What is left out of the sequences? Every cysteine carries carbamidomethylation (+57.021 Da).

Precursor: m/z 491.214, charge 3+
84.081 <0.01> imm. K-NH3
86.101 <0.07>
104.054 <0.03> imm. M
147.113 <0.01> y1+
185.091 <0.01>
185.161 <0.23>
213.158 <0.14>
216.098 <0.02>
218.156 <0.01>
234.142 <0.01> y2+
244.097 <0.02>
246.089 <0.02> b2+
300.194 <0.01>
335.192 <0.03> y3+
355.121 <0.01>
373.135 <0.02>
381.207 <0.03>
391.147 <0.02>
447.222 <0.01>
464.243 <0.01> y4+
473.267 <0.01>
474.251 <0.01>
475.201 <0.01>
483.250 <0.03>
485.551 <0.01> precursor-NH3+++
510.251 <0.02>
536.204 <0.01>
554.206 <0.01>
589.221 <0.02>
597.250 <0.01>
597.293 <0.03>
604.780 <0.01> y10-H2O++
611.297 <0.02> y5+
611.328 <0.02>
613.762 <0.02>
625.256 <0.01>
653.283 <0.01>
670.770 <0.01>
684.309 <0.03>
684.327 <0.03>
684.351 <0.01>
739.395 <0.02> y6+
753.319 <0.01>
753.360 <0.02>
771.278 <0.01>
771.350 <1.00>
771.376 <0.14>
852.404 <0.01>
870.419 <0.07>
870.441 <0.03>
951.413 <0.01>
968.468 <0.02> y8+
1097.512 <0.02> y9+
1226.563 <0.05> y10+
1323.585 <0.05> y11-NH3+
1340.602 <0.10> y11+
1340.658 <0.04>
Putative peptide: MNEENDKFETSK
Est. probability: 0.99
Alternative assignments: nothing close
Modified residues: none
Formula: C60H94N16O25S
Share of listed intensity explained: 16%
Cleavages seen: 10 of 11
Order not fixed by the main ion series: N5-D6

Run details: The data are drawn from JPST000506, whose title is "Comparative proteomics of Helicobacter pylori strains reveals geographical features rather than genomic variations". Conditions of this sample: organism: Helicobacter pylori. Protease used: trypsin.